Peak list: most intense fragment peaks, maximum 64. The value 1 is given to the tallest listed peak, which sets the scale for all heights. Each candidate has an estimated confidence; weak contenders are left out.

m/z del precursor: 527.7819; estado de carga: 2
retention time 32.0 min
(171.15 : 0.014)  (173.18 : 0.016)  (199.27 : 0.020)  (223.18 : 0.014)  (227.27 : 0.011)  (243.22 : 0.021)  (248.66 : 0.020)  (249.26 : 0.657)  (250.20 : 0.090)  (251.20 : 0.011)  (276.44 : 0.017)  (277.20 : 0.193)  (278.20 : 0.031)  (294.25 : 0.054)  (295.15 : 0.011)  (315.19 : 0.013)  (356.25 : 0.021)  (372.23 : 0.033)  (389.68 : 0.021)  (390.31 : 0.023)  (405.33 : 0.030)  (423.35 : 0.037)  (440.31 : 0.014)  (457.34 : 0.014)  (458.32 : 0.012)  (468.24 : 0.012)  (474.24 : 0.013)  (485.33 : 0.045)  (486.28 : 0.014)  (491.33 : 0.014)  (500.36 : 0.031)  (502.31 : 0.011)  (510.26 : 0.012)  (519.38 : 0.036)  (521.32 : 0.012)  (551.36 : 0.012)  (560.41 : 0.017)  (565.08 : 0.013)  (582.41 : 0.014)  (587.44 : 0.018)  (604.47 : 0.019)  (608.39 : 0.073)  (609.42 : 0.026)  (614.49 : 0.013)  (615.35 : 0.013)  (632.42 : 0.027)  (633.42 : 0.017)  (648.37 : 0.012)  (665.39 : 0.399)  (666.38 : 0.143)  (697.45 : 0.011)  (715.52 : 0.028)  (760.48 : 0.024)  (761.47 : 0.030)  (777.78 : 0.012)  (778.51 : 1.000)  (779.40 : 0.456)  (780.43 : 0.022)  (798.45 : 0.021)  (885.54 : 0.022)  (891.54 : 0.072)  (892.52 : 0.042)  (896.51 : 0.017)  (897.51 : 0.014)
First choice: YILGGQEFK
Est. probability: 99%
Modified residues: none; Elemental formula: C50H75N11O14; Calculated monoisotopic mass: 1053.5495 Da; Precursor mass error: -0.2 ppm; Matched intensity: 76%; Cleavages seen: 5 of 8; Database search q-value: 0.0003; Measured neutral mass: 1053.549 Da; Order taken from the database: Y1-I2, G5-Q6, F8-K9
Ions assigned:
778.51,y7
249.26,a2
779.40,y7 M+1
665.39,y6
277.20,b2
666.38,y6 M+1
608.39,y5
294.25,y2
423.35,y3
372.23,b3-H2O
405.33,y3-H2O
632.42,b6
609.42,y5 M+1
760.48,y7-H2O
390.31,b3
389.68,y7^2

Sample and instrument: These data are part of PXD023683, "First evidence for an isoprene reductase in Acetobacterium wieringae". Sample conditions: organism: enrichment culture (Acetobacterium wieringae and Comamonas sp.); material: cells; medium: H2/bicarbonate minimal medium; treatment: isoprene; time: 10 days. Protease for the digest: trypsin. These are HCD spectra acquired on Orbitrap Fusion Lumos. Fragment masses are of low resolution, good to about 0.5 m/z.